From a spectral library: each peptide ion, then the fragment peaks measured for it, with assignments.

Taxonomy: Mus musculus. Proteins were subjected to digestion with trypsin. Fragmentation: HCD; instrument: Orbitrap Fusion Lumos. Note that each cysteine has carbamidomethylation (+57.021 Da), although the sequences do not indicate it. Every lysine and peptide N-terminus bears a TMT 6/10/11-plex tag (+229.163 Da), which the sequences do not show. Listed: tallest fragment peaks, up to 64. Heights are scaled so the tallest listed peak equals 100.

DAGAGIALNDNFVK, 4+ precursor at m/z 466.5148
120.081|14 <imm(F)>
143.118|3
149.670|5
149.677|7
149.687|4
157.133|8 <internal IA-CO>
159.092|7
175.119|4
178.306|3
185.128|7 <internal IA>
225.087|7
228.134|3 <internal LN>
230.077|7 <internal ND>
230.170|27 <whole tag>
234.124|3
242.149|3 <internal AGI>
248.180|8
260.139|3
327.093|5
329.238|9
331.218|4
343.161|5 <internal LND>
344.120|4 <internal NDN>
345.196|10 <b1>
357.702|3
358.229|3
359.213|4
367.228|5
369.224|10
375.272|4
376.275|100 <y1>
384.223|4
388.239|4 <a2>
393.221|3
416.233|7 <b2>
430.286|10
438.303|3
470.272|7
471.313|4
472.296|4
473.255|29 <b3>
475.344|52 <y2>
489.359|7
516.298|13 <a4>
530.313|4
543.370|20
544.292|26 <b4>
571.364|3
573.318|4 <a5>
600.311|4
601.314|98 <b5>
602.443|5
622.412|10 <y3>
630.344|17
642.437|7
656.352|5
686.403|12 <a6>
702.404|4
714.397|33 <b6>
725.475|4
736.454|5 <y4>
757.397|3
785.435|26 <b7>
898.519|5 <b8>
Certainty: 99%

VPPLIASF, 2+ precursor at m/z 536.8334
120.081|4 <imm(F)>
159.076|4 <internal AS>
166.086|20 <y1>
185.128|1 <internal IA>
195.113|2 <internal PP>
199.652|4
207.113|5
211.144|2 <internal PL>
213.649|13
217.097|1
230.170|9 <whole tag>
235.107|4 <y2-H2O>
248.178|2
253.118|16 <y2>
262.175|9
263.102|3
280.202|2
301.243|12 <a1>
306.145|4 <y3-H2O>
308.197|13 <internal PPL>
324.228|1 <internal PLI>
329.238|53 <b1>
393.286|8
421.281|12 <internal PPLI>
426.291|8 <b2>
464.322|2
492.318|4 <internal PPLIA>
523.344|1 <b3>
608.433|15 <a4>
635.422|1
636.428|100 <b4>
721.517|4 <a5>
749.512|13 <b5>
820.549|3 <b6>
Certainty: 99%

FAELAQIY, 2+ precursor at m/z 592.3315
120.081|4 <imm(F)>
136.076|7 <imm(Y)>
159.092|3
165.055|5
169.134|2
173.128|2
173.149|2
175.119|3
178.304|2
178.310|9
182.081|12 <y1>
187.086|2
196.144|2
197.128|4
200.103|6 <internal AQ>
214.155|3
226.119|2
230.170|27 <whole tag>
248.180|3
256.149|2
289.163|2
295.165|8 <y2>
310.124|2
310.137|6
328.147|3
331.218|3
340.147|4
345.704|2
349.244|5 <a1>
359.213|2
359.248|2
364.147|6
376.276|13
377.239|17 <b1>
382.159|2
393.233|3
400.169|2
420.280|2 <a2>
448.275|14 <b2>
471.311|2
477.323|2
505.297|5
523.344|3
543.297|3
549.324|11 <a3>
564.334|4
577.318|97 <b3>
585.381|2
660.357|3
662.407|11 <a4>
672.391|2 <b4-H2O>
675.367|2
690.402|100 <b4>
690.448|2
733.443|7 <a5>
761.385|2
761.439|66 <b5>
761.493|2
778.465|16
856.494|5
861.503|12 <a6>
889.497|34 <b6>
957.558|3
984.431|2
Certainty: 99%

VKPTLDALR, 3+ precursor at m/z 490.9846
110.071|6
136.076|7
158.093|8 <y1-NH3>
175.119|48 <y1>
176.159|5
178.311|5
188.159|5
230.170|95 <whole tag>
248.180|29
271.176|6 <y2-NH3>
288.203|4 <y2>
301.244|14 <a1>
329.238|20 <b1>
329.754|16
343.254|8
343.751|18 <b2++>
345.197|9
359.212|6
359.240|60 <y3>
376.275|38
386.259|5
442.802|10 <b4++>
458.828|6
472.296|5
473.328|6
474.266|5 <y4>
480.312|5
499.344|10 <b5++>
506.317|6
520.329|7
523.343|5
528.371|5
529.369|9
539.303|5
556.857|100 <b6++>
563.326|8
571.857|13 <y8++>
592.375|29 <b7++>
601.338|7
621.391|6
636.429|7
652.386|8
656.911|18
657.410|41
657.911|47
658.360|15
745.392|5
751.463|5
771.417|6
784.476|6
785.449|33 <y7>
822.500|7
823.498|22
825.504|17
837.435|7
954.583|5
955.582|10
958.590|5
1154.687|7
1156.686|11
1157.686|14
1159.690|6
1160.705|10
1162.700|8
Certainty: 99%